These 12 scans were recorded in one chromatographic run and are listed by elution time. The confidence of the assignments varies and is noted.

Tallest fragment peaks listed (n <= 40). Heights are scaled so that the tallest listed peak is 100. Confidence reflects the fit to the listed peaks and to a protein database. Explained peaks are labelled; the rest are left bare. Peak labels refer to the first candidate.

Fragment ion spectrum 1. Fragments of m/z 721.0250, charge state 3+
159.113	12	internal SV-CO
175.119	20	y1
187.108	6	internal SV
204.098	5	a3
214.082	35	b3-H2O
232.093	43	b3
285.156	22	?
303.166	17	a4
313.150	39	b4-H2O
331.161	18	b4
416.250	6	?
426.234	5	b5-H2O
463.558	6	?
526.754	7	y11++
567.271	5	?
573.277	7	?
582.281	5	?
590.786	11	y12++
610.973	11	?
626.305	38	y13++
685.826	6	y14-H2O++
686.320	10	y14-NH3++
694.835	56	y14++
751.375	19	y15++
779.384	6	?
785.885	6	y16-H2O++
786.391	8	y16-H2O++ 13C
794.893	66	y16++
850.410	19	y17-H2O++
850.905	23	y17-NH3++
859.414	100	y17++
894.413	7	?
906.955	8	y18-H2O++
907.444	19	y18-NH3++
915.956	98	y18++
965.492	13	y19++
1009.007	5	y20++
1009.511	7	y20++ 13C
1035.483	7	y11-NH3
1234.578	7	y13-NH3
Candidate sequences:
  SGSVIESLHAQGSGTGSSSTRR | moderate
Observed mass: 2160.053 Da

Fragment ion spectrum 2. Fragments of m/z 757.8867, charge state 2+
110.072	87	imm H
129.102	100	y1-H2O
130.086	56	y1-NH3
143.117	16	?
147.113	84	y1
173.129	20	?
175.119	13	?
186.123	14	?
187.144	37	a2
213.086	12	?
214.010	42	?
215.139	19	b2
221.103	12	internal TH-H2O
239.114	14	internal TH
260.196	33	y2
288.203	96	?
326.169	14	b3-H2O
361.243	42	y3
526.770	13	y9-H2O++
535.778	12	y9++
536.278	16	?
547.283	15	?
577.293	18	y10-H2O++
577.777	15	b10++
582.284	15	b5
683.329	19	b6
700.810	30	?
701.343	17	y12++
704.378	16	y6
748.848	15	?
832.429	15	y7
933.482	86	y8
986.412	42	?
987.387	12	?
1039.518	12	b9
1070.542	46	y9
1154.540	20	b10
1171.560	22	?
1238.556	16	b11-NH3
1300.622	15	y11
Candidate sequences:
  ITETHTQVEDTLK | moderate
Observed mass: 1513.759 Da

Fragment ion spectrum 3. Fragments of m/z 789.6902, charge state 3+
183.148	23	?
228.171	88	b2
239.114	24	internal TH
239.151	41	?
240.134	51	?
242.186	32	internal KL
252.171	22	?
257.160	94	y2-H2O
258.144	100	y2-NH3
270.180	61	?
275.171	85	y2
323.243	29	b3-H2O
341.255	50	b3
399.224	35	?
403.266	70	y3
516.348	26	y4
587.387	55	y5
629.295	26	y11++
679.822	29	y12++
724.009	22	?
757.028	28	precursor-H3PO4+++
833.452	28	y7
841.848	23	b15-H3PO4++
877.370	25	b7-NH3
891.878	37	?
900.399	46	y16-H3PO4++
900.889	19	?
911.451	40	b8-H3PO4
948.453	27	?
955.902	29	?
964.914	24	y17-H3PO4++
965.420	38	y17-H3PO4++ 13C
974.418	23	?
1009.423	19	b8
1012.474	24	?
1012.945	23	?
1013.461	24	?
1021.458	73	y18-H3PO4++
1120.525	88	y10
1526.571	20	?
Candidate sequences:
  VKLES[+79.9663]QEDTHGDDMDALKQK | strong
Modifications: phosphorylation on S5
Protein: Superoxide dismutase copper/zinc binding domain-containing protein (DPMN_117744, A0A9D4JL19)
Protein positions: 36-55
Observed mass: 2366.049 Da
Residues whose order the peaks leave open: V1-K2, E4-D8, G11-D13, M14-D15, Q19-K20

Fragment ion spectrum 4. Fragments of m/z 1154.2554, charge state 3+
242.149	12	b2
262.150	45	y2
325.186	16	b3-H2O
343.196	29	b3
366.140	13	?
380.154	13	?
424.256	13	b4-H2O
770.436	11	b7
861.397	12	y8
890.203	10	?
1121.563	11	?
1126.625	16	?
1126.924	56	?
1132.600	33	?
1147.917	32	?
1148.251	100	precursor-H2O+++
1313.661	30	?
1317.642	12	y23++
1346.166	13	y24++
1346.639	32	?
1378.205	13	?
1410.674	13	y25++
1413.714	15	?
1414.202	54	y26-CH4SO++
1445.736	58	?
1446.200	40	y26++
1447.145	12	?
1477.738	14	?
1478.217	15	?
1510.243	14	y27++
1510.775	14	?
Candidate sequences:
  QLTVKAEGEEKQTN[+0.9840]QAVLISM[+15.9949]QRPGSQTESR | weak
  QLTVKAEGEEKQTNQ[+0.9840]AVLISM[+15.9949]QRPGSQTESR | very weak
  QLTVKAEGEEKQ[+0.9840]TNQAVLISM[+15.9949]QRPGSQTESR | very weak
  QLTVKAEGEEKQTNQAVLISM[+15.9949]Q[+0.9840]RPGSQTESR | very weak
These differ only in where the modification sits.
Protein: Uncharacterized protein (DPMN_108715, A0A9D4K9F4)
Protein positions: 920-950
Observed mass: 3459.744 Da

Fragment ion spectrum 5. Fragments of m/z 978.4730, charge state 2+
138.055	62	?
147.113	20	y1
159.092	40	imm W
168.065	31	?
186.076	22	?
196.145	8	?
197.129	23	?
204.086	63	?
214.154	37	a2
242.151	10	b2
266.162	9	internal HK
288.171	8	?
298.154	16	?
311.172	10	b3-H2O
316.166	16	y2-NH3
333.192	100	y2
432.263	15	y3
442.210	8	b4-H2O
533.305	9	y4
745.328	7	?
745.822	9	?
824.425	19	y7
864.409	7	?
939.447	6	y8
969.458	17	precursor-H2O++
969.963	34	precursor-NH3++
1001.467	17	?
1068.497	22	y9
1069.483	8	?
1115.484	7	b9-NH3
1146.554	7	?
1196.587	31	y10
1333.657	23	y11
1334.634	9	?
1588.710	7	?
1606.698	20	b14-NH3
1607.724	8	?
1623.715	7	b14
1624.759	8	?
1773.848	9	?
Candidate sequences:
  QISMYHKEDGSFTVWK | moderate
Observed mass: 1954.931 Da

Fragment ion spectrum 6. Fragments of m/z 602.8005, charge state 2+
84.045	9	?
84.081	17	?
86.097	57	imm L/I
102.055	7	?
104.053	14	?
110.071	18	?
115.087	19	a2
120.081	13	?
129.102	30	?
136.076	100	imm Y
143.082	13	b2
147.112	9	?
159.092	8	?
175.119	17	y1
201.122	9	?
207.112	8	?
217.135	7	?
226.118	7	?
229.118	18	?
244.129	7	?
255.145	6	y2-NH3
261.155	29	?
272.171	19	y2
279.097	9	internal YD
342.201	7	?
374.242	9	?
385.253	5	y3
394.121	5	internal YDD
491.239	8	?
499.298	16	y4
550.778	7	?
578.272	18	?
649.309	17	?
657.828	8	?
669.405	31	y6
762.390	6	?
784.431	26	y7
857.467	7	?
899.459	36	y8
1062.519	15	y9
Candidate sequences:
  AAYDDGLNLPR | very strong
Modifications: none
Observed mass: 1203.586 Da
Residues whose order the peaks leave open: G6-L7

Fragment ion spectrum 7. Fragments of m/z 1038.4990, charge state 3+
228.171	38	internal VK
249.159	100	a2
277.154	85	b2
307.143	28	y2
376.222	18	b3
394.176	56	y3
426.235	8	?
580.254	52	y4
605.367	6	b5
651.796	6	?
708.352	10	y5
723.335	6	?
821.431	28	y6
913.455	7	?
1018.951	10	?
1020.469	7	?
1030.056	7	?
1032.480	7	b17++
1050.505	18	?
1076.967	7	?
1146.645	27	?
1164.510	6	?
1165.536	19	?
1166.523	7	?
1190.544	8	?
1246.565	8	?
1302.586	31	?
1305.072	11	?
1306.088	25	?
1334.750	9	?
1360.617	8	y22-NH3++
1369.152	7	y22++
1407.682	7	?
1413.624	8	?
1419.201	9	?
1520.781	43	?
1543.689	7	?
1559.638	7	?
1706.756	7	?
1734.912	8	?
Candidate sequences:
  YIVKTENLDTN[+0.9840]DYLQHDIDLKWSC[+57.0215]K selected as M+1 | weak
  YIVKTEN[+0.9840]LDTNDYLQHDIDLKWSC[+57.0215]K selected as M+1 | very weak
  YIVKTENLDTNDYLQ[+0.9840]HDIDLKWSC[+57.0215]K selected as M+1 | very weak
Protein: Sushi domain-containing protein (DPMN_152131, A0A9D4J3L5)
Protein positions: 189-213
Observed mass: 3112.475 Da (M+1 peak)

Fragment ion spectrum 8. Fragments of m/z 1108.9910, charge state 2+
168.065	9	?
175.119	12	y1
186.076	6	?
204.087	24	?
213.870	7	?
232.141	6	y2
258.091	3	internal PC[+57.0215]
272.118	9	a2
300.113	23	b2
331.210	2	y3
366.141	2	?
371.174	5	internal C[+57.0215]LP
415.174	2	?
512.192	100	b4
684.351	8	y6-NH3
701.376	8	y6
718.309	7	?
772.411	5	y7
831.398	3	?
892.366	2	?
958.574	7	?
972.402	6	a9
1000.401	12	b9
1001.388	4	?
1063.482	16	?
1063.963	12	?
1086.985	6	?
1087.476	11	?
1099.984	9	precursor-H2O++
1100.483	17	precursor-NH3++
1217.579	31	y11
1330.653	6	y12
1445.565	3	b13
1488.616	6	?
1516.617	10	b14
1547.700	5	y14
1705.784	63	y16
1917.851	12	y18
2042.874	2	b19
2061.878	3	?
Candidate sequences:
  C[+39.9949]RPDGTGC[+57.0215]LPSTC[+57.0215]APC[+57.0215]LVGR | moderate
Observed mass: 2215.967 Da

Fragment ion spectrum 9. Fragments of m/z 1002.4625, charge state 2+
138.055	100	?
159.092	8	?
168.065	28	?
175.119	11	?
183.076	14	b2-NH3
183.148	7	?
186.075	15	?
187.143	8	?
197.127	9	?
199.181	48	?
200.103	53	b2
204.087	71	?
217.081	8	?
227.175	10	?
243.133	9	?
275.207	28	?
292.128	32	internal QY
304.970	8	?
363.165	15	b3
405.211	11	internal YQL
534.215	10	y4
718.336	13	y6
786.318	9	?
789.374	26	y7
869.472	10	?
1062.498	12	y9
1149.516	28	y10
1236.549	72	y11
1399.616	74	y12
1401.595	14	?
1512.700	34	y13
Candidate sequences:
  AQYQLYSSC[+57.0215]IAALREDD selected as M+1 | very strong
Modifications: carbamidomethylation on C9
Protein: Sorting nexin/Vps5-like C-terminal domain-containing protein (DPMN_098889, A0A9D4R6S2)
Protein positions: 218-234
Observed mass: 2002.910 Da (M+1 peak)
Residues whose order the peaks leave open: A1-Q2, C9-I10, A12-L13, R14-D17

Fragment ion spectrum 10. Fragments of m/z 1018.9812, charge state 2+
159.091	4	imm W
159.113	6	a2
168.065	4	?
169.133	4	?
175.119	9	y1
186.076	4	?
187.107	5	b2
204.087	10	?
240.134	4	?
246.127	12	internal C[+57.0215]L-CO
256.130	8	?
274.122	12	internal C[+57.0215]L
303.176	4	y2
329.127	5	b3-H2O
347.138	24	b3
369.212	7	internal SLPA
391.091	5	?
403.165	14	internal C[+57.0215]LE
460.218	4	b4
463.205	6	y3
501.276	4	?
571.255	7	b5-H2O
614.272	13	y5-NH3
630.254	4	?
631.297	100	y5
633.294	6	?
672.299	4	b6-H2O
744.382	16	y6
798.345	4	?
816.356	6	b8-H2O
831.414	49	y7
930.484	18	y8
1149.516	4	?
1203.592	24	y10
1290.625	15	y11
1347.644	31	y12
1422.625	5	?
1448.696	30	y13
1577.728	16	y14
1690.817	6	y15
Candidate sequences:
  SVC[+57.0215]LETGSWSVSLPAC[+57.0215]QR | moderate
Observed mass: 2035.948 Da

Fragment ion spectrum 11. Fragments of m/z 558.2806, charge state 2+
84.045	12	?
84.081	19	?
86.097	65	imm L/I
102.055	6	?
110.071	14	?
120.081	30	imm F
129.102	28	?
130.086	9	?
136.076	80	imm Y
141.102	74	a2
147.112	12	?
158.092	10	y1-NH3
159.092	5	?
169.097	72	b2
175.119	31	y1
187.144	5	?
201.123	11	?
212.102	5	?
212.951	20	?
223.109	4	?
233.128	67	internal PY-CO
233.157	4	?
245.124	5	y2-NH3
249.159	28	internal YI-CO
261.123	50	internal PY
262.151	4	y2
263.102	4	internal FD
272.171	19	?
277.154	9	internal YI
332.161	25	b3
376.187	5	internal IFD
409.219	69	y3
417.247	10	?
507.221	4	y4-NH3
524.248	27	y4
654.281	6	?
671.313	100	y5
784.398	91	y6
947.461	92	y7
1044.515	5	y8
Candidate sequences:
  APYIFDFSR | moderate
Observed mass: 1114.547 Da

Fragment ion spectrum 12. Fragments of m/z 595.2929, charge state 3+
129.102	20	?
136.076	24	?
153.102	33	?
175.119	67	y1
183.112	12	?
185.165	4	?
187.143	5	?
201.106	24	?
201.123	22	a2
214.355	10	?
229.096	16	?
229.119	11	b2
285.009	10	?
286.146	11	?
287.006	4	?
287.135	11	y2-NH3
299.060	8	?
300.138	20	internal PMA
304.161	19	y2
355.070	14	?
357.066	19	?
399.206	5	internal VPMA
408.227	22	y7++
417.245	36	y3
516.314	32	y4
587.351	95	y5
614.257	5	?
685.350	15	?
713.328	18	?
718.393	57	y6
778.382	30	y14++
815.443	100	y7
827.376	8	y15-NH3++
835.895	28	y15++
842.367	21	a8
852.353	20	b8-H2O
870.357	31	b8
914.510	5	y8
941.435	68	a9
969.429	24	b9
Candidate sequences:
  IDGEAQFSVPMAVIER + a sodium ion in place of a proton (+21.982 Da) (site open) | strong
Protein: Uncharacterized protein (DPMN_108715, A0A9D4K9F4)
Protein positions: 327-342
Observed mass: 1782.857 Da

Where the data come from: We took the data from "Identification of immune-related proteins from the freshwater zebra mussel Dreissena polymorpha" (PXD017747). Source species: Dreissena polymorpha. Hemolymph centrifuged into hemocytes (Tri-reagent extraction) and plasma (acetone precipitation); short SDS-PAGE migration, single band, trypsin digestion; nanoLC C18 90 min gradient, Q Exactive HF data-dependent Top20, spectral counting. Digestion was done with trypsin. Measured on Q Exactive HF.